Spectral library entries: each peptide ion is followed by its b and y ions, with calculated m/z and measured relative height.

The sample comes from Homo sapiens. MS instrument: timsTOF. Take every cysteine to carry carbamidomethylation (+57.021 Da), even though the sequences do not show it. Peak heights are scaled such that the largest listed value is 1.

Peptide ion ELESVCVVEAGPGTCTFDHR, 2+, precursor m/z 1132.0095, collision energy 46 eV
[718.308,0.392] [b6]
[817.376,1.000] [b7]
[916.444,0.532] [b8]
[993.421,0.823] [y8]
[1090.474,0.759] [y9]
[1173.546,0.633] [b11]

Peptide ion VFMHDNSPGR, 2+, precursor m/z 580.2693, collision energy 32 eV
[247.144,0.708] [b2]
[515.244,0.245] [b4]
[530.268,1.000] [y5]
[630.270,0.543] [b5]
[645.295,0.649] [y6]
[782.354,0.232] [y7]
[913.394,0.331] [y8]

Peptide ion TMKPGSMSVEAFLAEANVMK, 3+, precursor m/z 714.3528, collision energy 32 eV
[278.153,0.281] [y2]
[361.190,0.391] [b3]
[377.222,0.293] [y3]
[410.688,0.259] [b8^2+]
[438.236,0.281] [y8^2+]
[491.265,0.549] [y4]
[511.771,0.376] [y9^2+]
[524.744,0.256] [b10^2+]
[560.262,0.491] [b11^2+]
[562.302,0.319] [y5]
[602.297,0.080] [b6]
[633.797,0.253] [b12^2+]
[690.339,0.198] [b13^2+]
[691.344,0.448] [y6]
[725.857,0.256] [b14^2+]
[733.337,0.322] [b7]
[762.381,1.000] [y7]
[770.381,0.181] [y14^2+]
[820.369,0.336] [b8]
[842.408,0.144] [y16^2+]
[875.466,0.741] [y8]
[890.934,0.264] [y17^2+]
[919.438,0.328] [b9]
[932.453,0.210] [b18^2+]
[954.982,0.101] [y18^2+]
[997.973,0.147] [b19^2+]
[1022.534,0.342] [y9]
[1048.480,0.161] [b10]
[1093.571,0.132] [y10]
[1119.517,0.578] [b11]
[1222.614,0.144] [y11]
[1266.586,0.175] [b12]
[1321.682,0.178] [y12]
[1379.670,0.316] [b13]

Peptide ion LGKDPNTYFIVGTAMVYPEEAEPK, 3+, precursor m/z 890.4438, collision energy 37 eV
[244.166,0.415] [y2]
[373.208,0.420] [y3]
[400.195,0.670] [y7^2+]
[414.235,0.590] [b4]
[444.245,0.255] [y4]
[481.727,0.401] [y8^2+]
[511.287,0.175] [b5]
[518.759,0.505] [b9^2+]
[575.301,0.514] [b10^2+]
[624.835,0.533] [b11^2+]
[625.330,0.184] [b6]
[632.300,0.217] [y11^2+]
[653.346,0.443] [b12^2+]
[682.824,0.396] [y12^2+]
[702.330,0.184] [y6]
[703.869,0.812] [b13^2+]
[726.378,0.160] [b7]
[739.388,0.325] [b14^2+]
[760.869,0.816] [y14^2+]
[799.383,1.000] [y7]
[804.908,0.146] [b15^2+]
[854.442,0.759] [b16^2+]
[889.441,0.637] [b8]
[890.945,0.623] [y16^2+]
[935.974,0.387] [b17^2+]
[962.447,0.745] [y8]
[1036.510,0.264] [b9]
[1061.515,0.792] [y9]
[1113.543,0.354] [b20^2+]
[1149.062,0.562] [b21^2+]
[1149.594,0.255] [b10]
[1192.555,0.330] [y10]
[1213.583,0.330] [b22^2+]
[1248.662,0.212] [b11]
[1263.593,0.604] [y11]
[1305.684,0.222] [b12]
[1364.640,0.175] [y12]
[1421.662,0.226] [y13]
[1477.769,0.217] [b14]
[1608.809,0.127] [b15]

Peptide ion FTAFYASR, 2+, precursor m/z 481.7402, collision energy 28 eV
[249.123,0.206] [b2]
[262.151,0.089] [y2]
[333.188,0.293] [y3]
[467.229,0.053] [b4]
[496.251,0.194] [y4]
[630.292,0.089] [b5]
[643.320,0.375] [y5]
[714.357,1.000] [y6]
[815.405,0.196] [y7]

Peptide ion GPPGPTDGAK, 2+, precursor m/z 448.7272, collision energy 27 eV
[309.156,0.436] [b4]
[390.198,0.586] [y4]
[491.246,0.304] [y5]
[588.299,0.854] [y6]
[645.320,0.695] [y7]
[742.373,1.000] [y8]
[750.342,0.173] [b9]

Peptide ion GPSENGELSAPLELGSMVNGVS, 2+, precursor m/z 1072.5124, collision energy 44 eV
[376.183,0.974] [y4]
[671.263,0.818] [b7]
[863.429,1.000] [y9]
[942.416,0.597] [b10]
[992.472,0.831] [y10]
[1202.609,0.597] [y12]
[1273.646,0.506] [y13]
[1394.680,0.428] [b14]

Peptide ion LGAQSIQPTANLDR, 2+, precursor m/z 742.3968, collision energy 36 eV
[290.146,0.188] [y2]
[370.208,0.266] [b4]
[457.241,0.344] [b5]
[517.273,0.341] [y4]
[570.325,0.292] [b6]
[588.310,0.219] [y5]
[689.358,0.130] [y6]
[698.383,0.315] [b7]
[786.410,1.000] [y7]
[795.436,0.112] [b8]
[914.469,0.492] [y8]
[967.521,0.174] [b10]
[1027.553,0.078] [y9]
[1081.564,0.253] [b11]
[1114.585,0.068] [y10]
[1194.648,0.125] [b12]
[1242.644,0.091] [y11]
[1309.675,0.151] [b13]
[1370.702,0.143] [y13]

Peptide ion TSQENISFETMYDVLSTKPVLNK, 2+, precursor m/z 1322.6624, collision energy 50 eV
[374.240,0.328] [y3]
[570.361,0.200] [y5]
[698.456,1.000] [y6]
[999.620,0.264] [y9]
[1137.506,0.472] [b10]
[1213.715,0.280] [y11]

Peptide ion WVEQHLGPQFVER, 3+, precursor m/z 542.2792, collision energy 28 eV
[473.261,0.641] [y8^2+]
[541.791,0.427] [y9^2+]
[605.820,0.432] [y10^2+]
[661.338,0.391] [b11^2+]
[670.341,0.191] [y11^2+]
[678.357,1.000] [y5]
[719.875,0.277] [y12^2+]
[832.431,0.273] [y7]

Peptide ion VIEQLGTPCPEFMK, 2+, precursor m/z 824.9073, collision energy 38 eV
[213.160,0.197] [b2]
[342.202,0.275] [b3]
[425.222,0.244] [y3]
[470.261,1.000] [b4]
[583.345,0.466] [b5]
[640.366,0.303] [b6]
[651.317,0.376] [y5]
[741.414,0.259] [b7]
[811.348,0.114] [y6]
[908.400,0.347] [y7]
[998.498,0.210] [b9]
[1009.448,0.179] [y8]
[1066.470,0.124] [y9]
[1179.554,0.176] [y10]
[1224.593,0.277] [b11]
[1307.612,0.137] [y11]
[1371.661,0.106] [b12]
[1436.655,0.161] [y12]

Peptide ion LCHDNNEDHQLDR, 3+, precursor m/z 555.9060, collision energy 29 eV
[274.122,0.557] [b2]
[334.677,0.711] [y5^2+]
[392.191,0.492] [y6^2+]
[403.230,0.428] [y3]
[411.181,0.667] [b3]
[499.685,0.438] [b8^2+]
[513.734,0.557] [y8^2+]
[526.208,0.522] [b4]
[531.289,0.622] [y4]
[568.215,0.537] [b9^2+]
[570.755,0.691] [y9^2+]
[628.269,0.905] [y10^2+]
[640.251,0.289] [b5]
[668.347,0.284] [y5]
[688.786,0.418] [b11^2+]
[696.798,1.000] [y11^2+]
[754.294,0.333] [b6]
[776.813,0.333] [y12^2+]
[783.374,0.637] [y6]
[883.336,0.239] [b7]
[912.417,0.234] [y7]
[998.363,0.438] [b8]
[1140.503,0.308] [y9]